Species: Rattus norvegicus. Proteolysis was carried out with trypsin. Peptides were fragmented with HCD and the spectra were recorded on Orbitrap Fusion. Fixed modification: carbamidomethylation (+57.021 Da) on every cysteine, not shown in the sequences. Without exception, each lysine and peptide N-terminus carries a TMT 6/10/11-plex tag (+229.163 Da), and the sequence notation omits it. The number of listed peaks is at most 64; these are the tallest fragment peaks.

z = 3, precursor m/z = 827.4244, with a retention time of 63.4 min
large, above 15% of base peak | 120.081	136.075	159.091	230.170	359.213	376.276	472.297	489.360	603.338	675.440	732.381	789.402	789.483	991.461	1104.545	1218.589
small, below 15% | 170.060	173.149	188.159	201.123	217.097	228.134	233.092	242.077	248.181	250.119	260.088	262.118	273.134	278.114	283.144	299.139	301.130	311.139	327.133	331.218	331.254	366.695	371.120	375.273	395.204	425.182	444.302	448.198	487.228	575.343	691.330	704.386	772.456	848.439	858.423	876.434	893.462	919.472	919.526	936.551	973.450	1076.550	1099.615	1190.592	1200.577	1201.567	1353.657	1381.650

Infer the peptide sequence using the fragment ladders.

Taking the precursor at m/z 827.4244 with its charge of 3+, we get a neutral mass of 2479.251 Da.

We read the y series from the C-terminus, starting from water plus a proton (19.018):
y1 376.276: +357.258 = K(+229.16)
y2 489.360: +113.084 = L/I
y3 675.440: +186.080 = W
y4 789.483: +114.043 = N
y5 936.551: +147.068 = F
y6 1099.615: +163.064 = Y
From: last y ion; to: whole peptide (MH+); difference: 1380.64 = an unresolved gap

b ladder as read from the N-terminus, with a proton (1.007) as the base:
b1 359.213: +358.206 = E with the terminal +229.16
b2 472.297: +113.084 = L/I
b3 603.338: +131.041 = M
b4 732.381: +129.043 = E
b5 789.402: +57.021 = G
b6 876.434: +87.032 = S
b7 991.461: +115.027 = D
b8 1104.545: +113.084 = L/I
b9 1218.589: +114.044 = N
b10 1381.650: +163.061 = Y

The sequence assigned to this spectrum is ELMEGSDLNYYFNWIK, and its computed mass is 2479.250 Da. Telling L from I takes more than these masses.

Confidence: high, 99%
Peaks accounted for: 376.276 = y1, 489.360 = y2, 675.440 = y3, 789.483 = y4, 936.551 = y5, 1099.615 = y6, 359.213 = b1, 472.297 = b2, 603.338 = b3, 732.381 = b4, 789.402 = b5, 876.434 = b6, 991.461 = b7, 1104.545 = b8, 1218.589 = b9, 1381.650 = b10, 772.456 = y4-17, 919.526 = y5-17, 858.423 = b6-18, 973.450 = b7-18, 1200.577 = b9-18, 1201.567 = b9-17, 331.218 = a1, 444.302 = a2, 575.343 = a3, 704.386 = a4, 848.439 = a6, 1076.550 = a8, 1190.592 = a9, 1353.657 = a10, 228.134 = LN internal, 242.077 = GSD-18 internal, 250.119 = NY-28 internal, 260.088 = GSD internal, 262.118 = FN internal, 273.134 = NW-28 internal, 278.114 = NY internal, 283.144 = YF-28 internal, 299.139 = YY-28 internal, 301.130 = NW internal, 311.139 = YF internal, 327.133 = YY internal, 425.182 = YFN internal, 448.198 = FNW internal, 120.081 = imm F, 136.075 = imm Y, 159.091 = imm W, 230.170 = intact tag